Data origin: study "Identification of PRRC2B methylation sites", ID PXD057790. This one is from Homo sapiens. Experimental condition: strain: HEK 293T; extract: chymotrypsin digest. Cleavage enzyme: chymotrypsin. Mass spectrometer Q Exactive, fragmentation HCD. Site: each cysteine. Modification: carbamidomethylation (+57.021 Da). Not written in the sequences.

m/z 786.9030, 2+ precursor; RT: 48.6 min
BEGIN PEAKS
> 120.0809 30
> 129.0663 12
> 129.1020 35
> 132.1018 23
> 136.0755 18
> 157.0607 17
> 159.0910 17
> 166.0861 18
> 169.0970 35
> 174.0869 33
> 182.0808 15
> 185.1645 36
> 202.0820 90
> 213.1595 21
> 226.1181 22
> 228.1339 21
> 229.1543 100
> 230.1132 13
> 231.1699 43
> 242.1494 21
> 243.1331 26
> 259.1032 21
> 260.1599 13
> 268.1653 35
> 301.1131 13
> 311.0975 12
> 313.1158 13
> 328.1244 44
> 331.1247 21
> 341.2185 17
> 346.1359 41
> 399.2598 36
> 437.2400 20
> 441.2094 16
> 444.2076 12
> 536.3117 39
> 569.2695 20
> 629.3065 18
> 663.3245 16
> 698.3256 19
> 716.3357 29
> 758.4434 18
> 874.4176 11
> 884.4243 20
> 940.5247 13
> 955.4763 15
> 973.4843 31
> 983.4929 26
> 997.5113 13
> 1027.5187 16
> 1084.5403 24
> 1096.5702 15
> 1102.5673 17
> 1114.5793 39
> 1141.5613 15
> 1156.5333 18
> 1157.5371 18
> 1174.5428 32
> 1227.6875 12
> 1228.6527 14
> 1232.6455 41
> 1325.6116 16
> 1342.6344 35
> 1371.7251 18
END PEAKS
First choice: NSGSLSSGVHTFPAVL
P(correct): 99%
Modifications: none
Formula: C69H109N19O23
Calculated monoisotopic mass: 1571.7944 Da
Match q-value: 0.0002
Order not fixed by the main ion series: N1-S2, G8-F12, P13-A14
Peak labels: {"120.0809": "immonium F", "132.1018": "y1", "174.0869": "a2", "202.0820": "b2", "213.1595": "y2-H2O", "231.1699": "y2", "259.1032": "b3", "268.1653": "int(PAV)", "328.1244": "b4-H2O", "346.1359": "b4", "399.2598": "y4", "441.2094": "b5-H2O", "940.5247": "y9", "1096.5702": "y11-H2O", "1114.5793": "y11", "1156.5333": "b12-H2O", "1157.5371": "b12-H2O M+1", "1174.5428": "b12", "1325.6116": "b14-NH3", "1342.6344": "b14", "1371.7251": "y14"}